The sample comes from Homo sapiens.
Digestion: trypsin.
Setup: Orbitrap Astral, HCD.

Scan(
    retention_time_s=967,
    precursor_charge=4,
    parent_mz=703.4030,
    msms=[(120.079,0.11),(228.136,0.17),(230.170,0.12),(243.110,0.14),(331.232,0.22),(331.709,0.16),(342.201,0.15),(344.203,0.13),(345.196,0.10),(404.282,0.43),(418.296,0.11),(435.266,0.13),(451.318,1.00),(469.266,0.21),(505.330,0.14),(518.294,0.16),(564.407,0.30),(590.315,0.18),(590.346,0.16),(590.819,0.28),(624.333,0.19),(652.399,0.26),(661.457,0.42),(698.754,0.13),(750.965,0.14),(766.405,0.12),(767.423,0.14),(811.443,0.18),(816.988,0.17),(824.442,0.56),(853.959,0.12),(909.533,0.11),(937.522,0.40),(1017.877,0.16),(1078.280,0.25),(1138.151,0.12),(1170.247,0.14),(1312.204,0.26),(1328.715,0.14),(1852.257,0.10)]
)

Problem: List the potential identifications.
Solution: [TMTpro]-VTFN[Deamidated]GLNQMIVIELGTNPLK[TMTpro] 99%

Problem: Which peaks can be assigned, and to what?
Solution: {"451.318": "y1", "564.407": "y2", "661.457": "y3", "331.232": "y3 2+", "750.965": "y11 2+", "404.282": "b1", "505.330": "b2", "652.399": "b3", "767.423": "b4", "824.442": "b5", "937.522": "b6", "909.533": "a6", "228.136": "int LN", "243.110": "int NQ", "342.201": "int VIE", "120.079": "imm(F)"}

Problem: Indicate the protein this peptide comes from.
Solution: Decorin (DCN, P07585), residues 168 to 187.